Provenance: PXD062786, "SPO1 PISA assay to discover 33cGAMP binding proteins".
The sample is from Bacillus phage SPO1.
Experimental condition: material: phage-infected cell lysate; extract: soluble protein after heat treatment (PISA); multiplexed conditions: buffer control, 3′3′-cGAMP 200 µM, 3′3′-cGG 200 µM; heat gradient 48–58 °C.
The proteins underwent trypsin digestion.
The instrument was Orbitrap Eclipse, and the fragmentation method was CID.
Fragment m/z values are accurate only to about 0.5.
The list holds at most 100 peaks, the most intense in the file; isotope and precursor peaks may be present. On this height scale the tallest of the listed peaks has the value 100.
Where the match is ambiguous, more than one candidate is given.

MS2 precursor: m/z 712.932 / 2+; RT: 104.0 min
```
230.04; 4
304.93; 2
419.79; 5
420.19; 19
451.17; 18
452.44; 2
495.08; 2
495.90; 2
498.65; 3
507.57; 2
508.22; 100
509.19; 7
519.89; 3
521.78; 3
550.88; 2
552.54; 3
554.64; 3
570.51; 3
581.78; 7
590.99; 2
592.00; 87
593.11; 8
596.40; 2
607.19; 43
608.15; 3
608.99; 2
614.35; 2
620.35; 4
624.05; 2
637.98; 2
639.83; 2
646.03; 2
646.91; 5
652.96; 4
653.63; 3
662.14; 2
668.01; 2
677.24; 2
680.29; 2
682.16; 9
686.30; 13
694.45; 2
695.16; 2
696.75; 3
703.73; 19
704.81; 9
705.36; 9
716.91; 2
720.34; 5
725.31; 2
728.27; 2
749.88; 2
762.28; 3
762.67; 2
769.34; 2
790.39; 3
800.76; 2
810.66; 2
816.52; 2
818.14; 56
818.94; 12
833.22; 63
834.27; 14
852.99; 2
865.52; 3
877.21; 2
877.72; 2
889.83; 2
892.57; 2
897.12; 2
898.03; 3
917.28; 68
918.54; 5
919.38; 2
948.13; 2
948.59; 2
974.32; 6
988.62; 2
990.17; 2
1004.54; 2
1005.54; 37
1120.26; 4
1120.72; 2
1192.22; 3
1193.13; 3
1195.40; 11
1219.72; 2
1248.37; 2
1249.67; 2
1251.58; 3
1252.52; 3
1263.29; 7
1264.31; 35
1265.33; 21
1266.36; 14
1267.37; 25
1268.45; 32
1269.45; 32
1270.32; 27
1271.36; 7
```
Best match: [TMTpro]-DGDLLVGK[TMTpro] - almost certain, 99%
Modifications: a TMTpro tag on the N-terminus and a TMTpro tag on K8
Formula: C51[13C]14H111N11[15N]4O19
Share of listed intensity explained: 58%
Cleavages seen: 7 of 7
Order not fixed by the main ion series: none
Annotated peaks: b1 = 420.19; y1 = 451.17; y2 = 508.22; y2 isotope = 509.19; b3 = 592.00; b3 isotope = 593.11; y3 = 607.19; y3 isotope = 608.15; p-H2O++ = 703.73; b4 = 705.36; y4 = 720.34; b5 = 818.14; b5 isotope = 818.94; y5 = 833.22; y5 isotope = 834.27; b6 = 917.28; y6 = 948.59; b7 = 974.32; y7 = 1005.54